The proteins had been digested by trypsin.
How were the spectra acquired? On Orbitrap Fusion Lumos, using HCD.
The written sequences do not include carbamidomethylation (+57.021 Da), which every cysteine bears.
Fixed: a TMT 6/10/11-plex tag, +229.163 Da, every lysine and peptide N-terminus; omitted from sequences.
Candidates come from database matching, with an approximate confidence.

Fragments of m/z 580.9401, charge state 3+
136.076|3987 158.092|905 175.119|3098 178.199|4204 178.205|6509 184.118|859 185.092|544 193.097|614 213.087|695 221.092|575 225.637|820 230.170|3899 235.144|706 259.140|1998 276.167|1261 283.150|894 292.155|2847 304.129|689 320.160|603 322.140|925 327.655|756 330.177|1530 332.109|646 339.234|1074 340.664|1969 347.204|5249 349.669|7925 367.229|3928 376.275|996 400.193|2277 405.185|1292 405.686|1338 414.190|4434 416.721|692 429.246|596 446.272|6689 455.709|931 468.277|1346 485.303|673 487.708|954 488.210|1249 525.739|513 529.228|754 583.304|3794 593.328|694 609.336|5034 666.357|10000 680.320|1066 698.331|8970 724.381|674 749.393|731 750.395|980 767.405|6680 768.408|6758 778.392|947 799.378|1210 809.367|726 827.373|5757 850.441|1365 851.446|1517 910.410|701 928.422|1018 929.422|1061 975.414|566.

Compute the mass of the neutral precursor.
M = (m/z − 1.00728) × 3 = 1739.798 Da.

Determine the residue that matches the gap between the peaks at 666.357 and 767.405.
Gap 101.048: threonine (T), residue mass 101.048.

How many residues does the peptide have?
13 residues.

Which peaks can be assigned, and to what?
y1 +R at 175.119 | y2 +T at 276.167 | y3 +A at 347.204 | y4 +V at 446.272 | y5 +Y at 609.336 | y6 +G at 666.357 | y7 +T at 767.405 | b1 +H at 367.229 | b1^2 at 184.118 | b2 +T at 468.277 | b3 +D at 583.304 | b3^2 at 292.155 | b4 +D at 698.331 | b4^2 at 349.669 | b5 +E at 827.373 | b5^2 at 414.190 | b6^2 +M[+15.9949] at 487.708 | y1-NH3 at 158.092 | y2-NH3 at 259.140 | y3-NH3 at 330.177 | y4-NH3 at 429.246 | y7-H2O at 749.393 | y8-CH4SO at 850.441 | b2-H2O^2 at 225.637 | b3-H2O^2 at 283.150 | b4-H2O at 680.320 | b4-H2O^2 at 340.664 | b5-H2O at 809.367 | b5-H2O^2 at 405.185 | b6-CH4SO at 910.410 | b7-H2O^2 at 529.228 | a1 at 339.234 | a5 at 799.378 | GY-CO internal at 193.097 | GY internal at 221.092 | TGY-H2O internal at 304.129 | GYV internal at 320.160 | TGY internal at 322.140 | TDD internal at 332.109 | Y immonium at 136.076 | tag ion at 230.170 | b5-H2O^2 isotope at 405.686

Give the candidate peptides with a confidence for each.
HTDDEM[+15.9949]TGYVATR
How sure: confident